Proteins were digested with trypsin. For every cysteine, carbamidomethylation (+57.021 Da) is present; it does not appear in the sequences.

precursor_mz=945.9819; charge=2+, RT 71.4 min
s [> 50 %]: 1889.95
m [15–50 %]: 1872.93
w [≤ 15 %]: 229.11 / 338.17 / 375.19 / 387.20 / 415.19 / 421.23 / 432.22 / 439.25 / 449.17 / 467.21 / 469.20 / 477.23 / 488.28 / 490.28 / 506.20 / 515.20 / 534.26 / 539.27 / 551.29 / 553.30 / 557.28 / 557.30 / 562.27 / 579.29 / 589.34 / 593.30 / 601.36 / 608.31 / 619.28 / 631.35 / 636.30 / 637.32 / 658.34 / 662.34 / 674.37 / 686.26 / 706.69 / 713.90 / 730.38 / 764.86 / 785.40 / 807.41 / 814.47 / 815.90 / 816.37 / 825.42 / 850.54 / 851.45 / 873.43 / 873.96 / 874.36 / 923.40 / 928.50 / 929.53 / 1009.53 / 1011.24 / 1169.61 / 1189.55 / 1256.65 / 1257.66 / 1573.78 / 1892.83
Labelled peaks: 375.19 y_3; 488.28 y_4; 601.36 y_5; 928.50 y_8; 730.38 y_13++; 1573.78 y_14; 815.90 y_15++; 432.22 b_4; 579.29 b_5; 636.30 b_6; 1189.55 b_11; 415.19 b_4-NH3; 562.27 b_5-NH3; 619.28 b_6-NH3; 551.29 a_5; 608.31 a_6
Call: FLGNFGPETPETLIAER
P(correct): 0.99
Alternative assignments: none close
Monoisotopic mass: 1889.9523 Da; Matched intensity: 29%; Cleavages seen: 10 of 16; Measured neutral mass: 1889.949 Da; Order taken from the database: F1-L2, P7-T9, P10-E11, A15-R17